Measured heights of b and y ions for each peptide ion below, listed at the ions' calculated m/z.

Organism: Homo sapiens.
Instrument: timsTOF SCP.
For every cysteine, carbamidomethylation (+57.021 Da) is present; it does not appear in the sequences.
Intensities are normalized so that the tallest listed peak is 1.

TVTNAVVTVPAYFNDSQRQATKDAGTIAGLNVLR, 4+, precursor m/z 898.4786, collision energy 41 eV
201.123;0.450 <b2>|288.203;0.692 <y2>|302.171;0.683 <b3>|416.214;0.233 <b4>|487.251;0.708 <b5>|501.314;0.533 <y4>|
586.320;0.342 <b6>|671.420;0.317 <y6>|685.388;0.450 <b7>|742.457;1.000 <y7>|786.436;0.575 <b8>|855.541;0.417 <y8>|
956.589;0.533 <y9>|1000.056;0.167 <y19^2>|1084.647;0.400 <y11>|1132.569;0.408 <b21^2>

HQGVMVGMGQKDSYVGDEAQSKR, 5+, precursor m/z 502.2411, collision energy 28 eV
266.125;0.612 <b2>|277.131;0.362 <b5^2>|303.214;0.330 <y2>|323.146;0.346 <b3>|359.696;0.431 <y6^2>|390.246;0.277 <y3>|
417.209;0.495 <y7^2>|420.696;0.590 <b8^2>|422.215;0.718 <b4>|445.720;0.250 <y8^2>|449.207;0.298 <b9^2>|495.254;0.404 <y9^2>|
518.305;1.000 <y4>|553.255;0.526 <b5>|589.342;0.925 <y5>|634.797;0.277 <b12^2>|652.324;0.346 <b6>|677.815;0.160 <y12^2>|
678.313;0.149 <b13^2>|709.345;0.181 <b7>|718.384;0.378 <y6>|741.863;0.378 <y13^2>|833.411;0.165 <y7>|834.403;0.415 <y15^2>|
840.385;0.048 <b8>|890.433;0.330 <y8>|899.923;0.314 <y16^2>|989.501;0.192 <y9>|1025.466;0.415 <b10>

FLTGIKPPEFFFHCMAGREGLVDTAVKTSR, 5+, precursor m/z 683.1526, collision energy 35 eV
261.160;0.262 <b2>|262.151;0.433 <y2>|363.199;1.000 <y3>|381.727;0.660 <y7^2>|419.229;0.582 <b4>|491.294;0.298 <y4>|
590.362;0.156 <y5>|661.399;0.192 <y6>|762.447;0.319 <y7>|780.429;0.369 <y15^2>|925.964;0.511 <y17^2>|983.556;0.156 <b9>